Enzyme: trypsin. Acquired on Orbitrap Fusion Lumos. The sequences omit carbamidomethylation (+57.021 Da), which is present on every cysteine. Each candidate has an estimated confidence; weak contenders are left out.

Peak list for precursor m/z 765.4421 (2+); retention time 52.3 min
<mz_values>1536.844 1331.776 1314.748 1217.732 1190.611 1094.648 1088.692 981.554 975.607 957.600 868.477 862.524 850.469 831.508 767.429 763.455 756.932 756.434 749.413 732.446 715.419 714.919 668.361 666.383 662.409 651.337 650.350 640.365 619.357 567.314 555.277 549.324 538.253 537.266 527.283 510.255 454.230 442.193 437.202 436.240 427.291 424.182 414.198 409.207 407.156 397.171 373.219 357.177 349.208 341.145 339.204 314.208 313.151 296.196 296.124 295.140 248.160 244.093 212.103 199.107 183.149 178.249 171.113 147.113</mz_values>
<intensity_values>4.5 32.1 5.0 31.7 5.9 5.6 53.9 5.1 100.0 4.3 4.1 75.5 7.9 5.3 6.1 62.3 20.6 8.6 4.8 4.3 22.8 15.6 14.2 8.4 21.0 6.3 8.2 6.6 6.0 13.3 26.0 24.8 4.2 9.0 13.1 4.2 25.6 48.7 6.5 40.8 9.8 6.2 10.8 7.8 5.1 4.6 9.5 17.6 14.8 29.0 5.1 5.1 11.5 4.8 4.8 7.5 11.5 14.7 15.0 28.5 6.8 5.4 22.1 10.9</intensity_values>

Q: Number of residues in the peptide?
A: Peptide length = 14 residues.

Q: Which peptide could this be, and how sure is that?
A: {"TPNELLVTLISTTK": 0.99}

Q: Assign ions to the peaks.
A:
* 147.11 = y(1)
* 248.16 = y(2)
* 349.21 = y(3)
* 436.24 = y(4)
* 549.32 = y(5)
* 662.41 = y(6)
* 763.46 = y(7)
* 862.52 = y(8)
* 975.61 = y(9)
* 1088.69 = y(10)
* 1217.73 = y(11)
* 1331.78 = y(12)
* 714.92 = y(13)^2
* 199.11 = b(2)
* 313.15 = b(3)
* 442.19 = b(4)
* 555.28 = b(5)
* 668.36 = b(6)
* 767.43 = b(7)
* 868.48 = b(8)
* 981.55 = b(9)
* 1094.65 = b(10)
* 957.60 = y(9)-18
* 1314.75 = y(12)-17
* 295.14 = b(3)-18
* 296.12 = b(3)-17
* 424.18 = b(4)-18
* 537.27 = b(5)-18
* 538.25 = b(5)-17
* 650.35 = b(6)-18
* 651.34 = b(6)-17
* 749.41 = b(7)-18
* 850.47 = b(8)-18
* 171.11 = a(2)
* 414.20 = a(4)
* 527.28 = a(5)
* 640.37 = a(6)
* 756.43 = precursor-18^2
* 756.93 = precursor-17^2
* 212.10 = PN internal
* 244.09 = NE internal
* 296.20 = LVT-18 internal
* 314.21 = LVT internal
* 341.15 = PNE internal
* 357.18 = NEL internal
* 427.29 = LLVT internal
* 454.23 = PNEL internal
* 567.31 = PNELL internal
* 666.38 = PNELLV internal
* 715.42 = y(13)^2+i

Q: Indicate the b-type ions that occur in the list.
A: b2, b3, b4, b5, b6, b7, b8, b9 and b10.

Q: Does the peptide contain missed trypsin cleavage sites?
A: Missed cleavages: none.